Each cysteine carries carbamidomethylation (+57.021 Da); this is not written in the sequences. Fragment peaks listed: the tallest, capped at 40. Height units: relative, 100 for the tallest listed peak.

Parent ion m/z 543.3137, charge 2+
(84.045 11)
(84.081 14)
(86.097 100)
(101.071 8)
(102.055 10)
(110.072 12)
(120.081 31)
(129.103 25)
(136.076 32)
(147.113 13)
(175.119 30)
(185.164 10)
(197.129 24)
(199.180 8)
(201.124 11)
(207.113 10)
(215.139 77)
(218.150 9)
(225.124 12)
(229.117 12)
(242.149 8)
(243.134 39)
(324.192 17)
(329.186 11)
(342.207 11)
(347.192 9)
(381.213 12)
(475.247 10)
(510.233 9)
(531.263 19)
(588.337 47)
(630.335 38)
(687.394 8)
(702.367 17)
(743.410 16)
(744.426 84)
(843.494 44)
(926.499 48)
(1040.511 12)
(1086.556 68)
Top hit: ELVGVLQEAK (prob. 99%)
PTMs: none
Molecular formula: C48H84N12O16
Theoretical neutral mass: 1084.6128 Da
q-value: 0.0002
Protein match: RNA helicase (SMACR_02116, A0A8S8ZMQ4)
Residues the ladder does not order: E1-L2
Fragment annotation: imm E-H2O (84.045) | imm K-NH3 (84.081) | imm L/I (86.097) | imm Q (101.071) | a1 (102.055) | y1-H2O (129.103) | y1 (147.113) | y2-NH3 (201.124) | a2 (215.139) | y2 (218.150) | b2-H2O (225.124) | internal LQ (242.149) | b2 (243.134) | b3-H2O (324.192) | y3-H2O (329.186) | b3 (342.207) | y3 (347.192) | b4-H2O (381.213) | y4 (475.247) | y5 (588.337) | y6 (687.394) | y7 (744.426) | y8 (843.494)

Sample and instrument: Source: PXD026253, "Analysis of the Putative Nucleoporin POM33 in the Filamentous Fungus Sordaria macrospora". This one is from Sordaria macrospora. Sample conditions: material: mycelium; medium: biomalt maize medium (BMM), liquid; time: 3 days growth; extract: anti-TagRFP-T pulldown, in-gel tryptic digest. Protein cleavage by trypsin. Note that the instrument was Q Exactive HF. These are deconvoluted peaks, so an ion of higher charge, the precursor included, can appear at its 1+ m/z.